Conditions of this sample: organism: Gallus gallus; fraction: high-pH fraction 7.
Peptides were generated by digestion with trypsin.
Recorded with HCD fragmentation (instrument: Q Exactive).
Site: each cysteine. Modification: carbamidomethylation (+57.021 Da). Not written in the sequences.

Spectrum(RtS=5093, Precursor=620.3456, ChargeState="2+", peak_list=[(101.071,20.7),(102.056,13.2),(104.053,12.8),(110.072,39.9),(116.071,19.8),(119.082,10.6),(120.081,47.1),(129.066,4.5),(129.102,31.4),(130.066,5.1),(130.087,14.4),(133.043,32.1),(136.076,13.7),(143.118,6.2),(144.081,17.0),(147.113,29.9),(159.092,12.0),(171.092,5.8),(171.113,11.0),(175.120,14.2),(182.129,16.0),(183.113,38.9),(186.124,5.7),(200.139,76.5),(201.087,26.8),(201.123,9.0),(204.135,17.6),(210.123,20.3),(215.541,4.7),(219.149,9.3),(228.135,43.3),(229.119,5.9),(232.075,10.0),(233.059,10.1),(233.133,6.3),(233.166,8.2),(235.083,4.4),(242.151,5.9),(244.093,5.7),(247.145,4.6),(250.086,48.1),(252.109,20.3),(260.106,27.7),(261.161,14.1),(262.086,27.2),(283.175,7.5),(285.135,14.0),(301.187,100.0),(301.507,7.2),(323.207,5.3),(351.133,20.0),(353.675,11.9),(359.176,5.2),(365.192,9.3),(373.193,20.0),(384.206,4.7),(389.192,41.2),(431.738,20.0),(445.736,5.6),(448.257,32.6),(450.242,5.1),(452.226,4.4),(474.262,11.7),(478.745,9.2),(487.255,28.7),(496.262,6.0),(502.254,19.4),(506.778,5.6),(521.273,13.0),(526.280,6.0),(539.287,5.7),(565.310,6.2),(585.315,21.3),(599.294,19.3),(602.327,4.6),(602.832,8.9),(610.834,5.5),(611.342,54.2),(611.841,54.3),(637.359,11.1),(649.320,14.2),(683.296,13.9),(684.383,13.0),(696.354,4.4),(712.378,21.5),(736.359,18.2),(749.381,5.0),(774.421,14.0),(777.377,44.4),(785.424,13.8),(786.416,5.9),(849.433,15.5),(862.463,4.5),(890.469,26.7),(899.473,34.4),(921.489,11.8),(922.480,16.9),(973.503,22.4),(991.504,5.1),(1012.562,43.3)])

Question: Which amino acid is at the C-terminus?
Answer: The residue is lysine (K).

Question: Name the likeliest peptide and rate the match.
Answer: QVINTVHFPGK
Confidence: 99%

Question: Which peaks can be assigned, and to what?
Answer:
a(1) 101.071
imm. H 110.072
imm. F 120.081
y(1)-H2O 129.102
y(1)-NH3 130.087
y(1) 147.113
internal TV-H2O 183.113
y(2)-H2O 186.124
a(2) 200.139
internal TV 201.123
y(2) 204.135
b(2)-H2O 210.123
b(2) 228.135
y(3)-H2O 283.175
internal HF 285.135
y(3) 301.187
b(3)-H2O 323.207
internal VHF 384.206
y(4) 448.257
y(8)²⁺ 450.242
internal NTVH 452.226
y(9)²⁺ 506.778
b(5)-NH3 539.287
y(5) 585.315
p-H2O²⁺ 611.342
p-H2O²⁺+i 611.841
y(6) 684.383
b(7)-H2O 774.421
y(7) 785.424
y(8) 899.473
b(8)-H2O 921.489
b(8)-NH3 922.480
y(9) 1012.562

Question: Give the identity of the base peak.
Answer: m/z 301.187 is due to y(3), that is, the last 3 residues (PGK), charge 1+.

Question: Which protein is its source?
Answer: Spermatogenesis-associated protein 2 PUB-like domain-containing protein (A0A8V0XWX1, Gallus gallus), residues 178 to 188.